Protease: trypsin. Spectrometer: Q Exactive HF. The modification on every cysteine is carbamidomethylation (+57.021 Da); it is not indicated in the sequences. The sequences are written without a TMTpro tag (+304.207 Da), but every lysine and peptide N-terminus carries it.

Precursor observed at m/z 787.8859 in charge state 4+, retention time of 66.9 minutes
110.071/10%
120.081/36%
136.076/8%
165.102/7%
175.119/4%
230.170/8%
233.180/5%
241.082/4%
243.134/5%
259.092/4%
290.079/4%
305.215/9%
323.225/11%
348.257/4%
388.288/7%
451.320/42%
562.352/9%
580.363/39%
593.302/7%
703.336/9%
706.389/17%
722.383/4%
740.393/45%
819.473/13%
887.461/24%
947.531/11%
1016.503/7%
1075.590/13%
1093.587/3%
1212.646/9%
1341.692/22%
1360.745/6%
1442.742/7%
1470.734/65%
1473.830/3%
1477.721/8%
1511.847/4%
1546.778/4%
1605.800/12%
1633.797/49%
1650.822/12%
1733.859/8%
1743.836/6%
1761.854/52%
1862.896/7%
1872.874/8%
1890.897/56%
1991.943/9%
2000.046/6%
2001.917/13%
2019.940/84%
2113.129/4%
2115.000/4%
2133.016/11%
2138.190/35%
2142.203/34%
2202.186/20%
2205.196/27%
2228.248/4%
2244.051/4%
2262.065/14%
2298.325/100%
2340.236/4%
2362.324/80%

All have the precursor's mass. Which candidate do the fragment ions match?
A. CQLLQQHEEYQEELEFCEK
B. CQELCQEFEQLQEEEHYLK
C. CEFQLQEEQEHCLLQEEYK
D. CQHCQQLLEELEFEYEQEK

Option A: CQLLQQHEEYQEELEFCEK.

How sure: very high, 99%
Explained peaks:
y_1 451.32
y_2 580.36
y_3 740.39
y_4 887.46
y_5 1016.50
b_2 593.30
b_3 706.39
b_4 819.47
b_5 947.53
b_6 1075.59
b_7 1212.65
b_8 1341.69
b_9 1470.73
b_10 1633.80
b_11 1761.85
b_12 1890.90
b_13 2019.94
b_14 2133.02
b_15 2262.07
y_2-H2O 562.35
y_3-H2O 722.38
b_11-H2O 1743.84
b_12-H2O 1872.87
b_13-H2O 2001.92
b_14-H2O 2115.00
b_15-H2O 2244.05
a_9 1442.74
a_10 1605.80
a_11 1733.86
a_12 1862.90
a_13 1991.94
int(EE-H2O) 241.08
int(EL) 243.13
int(EE) 259.09
int(CE) 290.08
imm. H 110.07
imm. F 120.08
imm. Y 136.08
cleaved tag 305.22